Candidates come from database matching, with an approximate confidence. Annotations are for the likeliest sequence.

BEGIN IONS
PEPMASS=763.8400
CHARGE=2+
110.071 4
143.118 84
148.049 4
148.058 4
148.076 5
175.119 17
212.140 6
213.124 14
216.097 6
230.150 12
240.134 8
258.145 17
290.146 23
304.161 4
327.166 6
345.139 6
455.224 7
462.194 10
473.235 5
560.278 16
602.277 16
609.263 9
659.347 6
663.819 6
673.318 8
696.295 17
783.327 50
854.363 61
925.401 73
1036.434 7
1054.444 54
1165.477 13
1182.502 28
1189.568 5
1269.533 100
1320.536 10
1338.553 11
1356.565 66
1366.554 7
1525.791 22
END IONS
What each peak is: 175.119 y1; 290.146 y2; 462.194 y4; 609.263 y5; 696.295 y6; 783.327 y7; 854.363 y8; 925.401 y9; 1054.444 y10; 1182.502 y11; 1269.533 y12; 1356.565 y13; 258.145 b2; 473.235 b4; 602.277 b5; 673.318 b6; 1036.434 y10-H2O; 1165.477 y11-NH3; 1338.553 y13-H2O; 240.134 b2-H2O; 327.166 b3-H2O; 455.224 b4-H2O; 143.118 a1; 230.150 a2; 216.097 internal SQ; 345.139 internal SQE
Ranking:
  (+57.02)-LSSQEAASSFGDDR [0.85]
PTMs: carbamidomethylation on the N-terminus | Formula: C61H95N19O27 | Mass error: +0.6 ppm | Species: Homo sapiens | Measured neutral mass: 1525.665 Da | Order not shown by the fragments: G11-D12

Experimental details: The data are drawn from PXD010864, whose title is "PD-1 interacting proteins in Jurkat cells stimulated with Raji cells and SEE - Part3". Sample from Homo sapiens. Conditions of this sample: strain: Jurkat T cells with Raji B cells; material: cell lysate; extract: Strep-Tactin affinity purification of PD-1 complexes. The digestion used trypsin. Spectrometer: Orbitrap Fusion Lumos. Fragments with a clear isotope pattern were recalculated as singly charged ions.